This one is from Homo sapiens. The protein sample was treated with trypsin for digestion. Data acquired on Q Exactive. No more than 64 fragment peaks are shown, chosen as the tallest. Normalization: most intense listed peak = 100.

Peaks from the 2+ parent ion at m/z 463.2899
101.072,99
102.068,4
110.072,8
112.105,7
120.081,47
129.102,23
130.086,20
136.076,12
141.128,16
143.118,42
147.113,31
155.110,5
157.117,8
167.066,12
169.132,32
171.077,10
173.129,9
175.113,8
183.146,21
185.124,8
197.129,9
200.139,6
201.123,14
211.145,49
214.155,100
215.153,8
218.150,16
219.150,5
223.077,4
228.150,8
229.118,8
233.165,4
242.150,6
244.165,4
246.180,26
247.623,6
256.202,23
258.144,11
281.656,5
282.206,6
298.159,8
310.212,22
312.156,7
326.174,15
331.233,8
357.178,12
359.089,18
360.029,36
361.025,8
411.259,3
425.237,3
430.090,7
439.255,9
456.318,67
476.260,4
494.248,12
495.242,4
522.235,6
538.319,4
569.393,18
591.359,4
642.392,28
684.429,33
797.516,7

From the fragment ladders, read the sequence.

Precursor m/z 463.2899, charge 2+, neutral mass 924.565 Da.

y series, read from the C-terminus, beginning at water plus a proton (19.018):
y1 147.113: +128.095 = K
y2 246.180: +99.067 = V
y4 456.318: +210.138 = a gap that may be L/I + P (this step gives no order)
y6 684.429: +228.111 = a gap that may be D + L/I, or E + V, or M + P (this step gives no order)
y7 797.516: +113.087 = L/I
What remains between the final y ion and the whole peptide (MH+)? 128.06 = A with the terminal +57.02

Take a proton (1.007) as the start and read the b series from the N-terminus:
b2 242.150: +241.143 = a gap that may be L/I + Q (this step gives no order)
b3 357.178: +115.028 = D

The complement of y 456.318 lies 113.08 from b 357.178: L/I

Putting the steps together: (cam)-ALDL[210.138 Da]VK. This is not a full sequence. Each L may be isoleucine.

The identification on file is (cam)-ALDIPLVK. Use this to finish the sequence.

210.138 Da is PL, whose residues add up to 210.137.
The peptide's calculated mass is 924.564 Da.

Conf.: 90%
Fragment ions: 214.155: a_2 | 101.072: a_1 | 456.318: y_4 | 684.429: y_6 | 147.113: y_1 | 246.180: y_2 | 129.102: y_1-H2O | 310.212: internal-PLV | 130.086: y_1-NH3 | 357.178: b_3 | 439.255: internal-LDIP | 797.516: y_7 | 242.150: b_2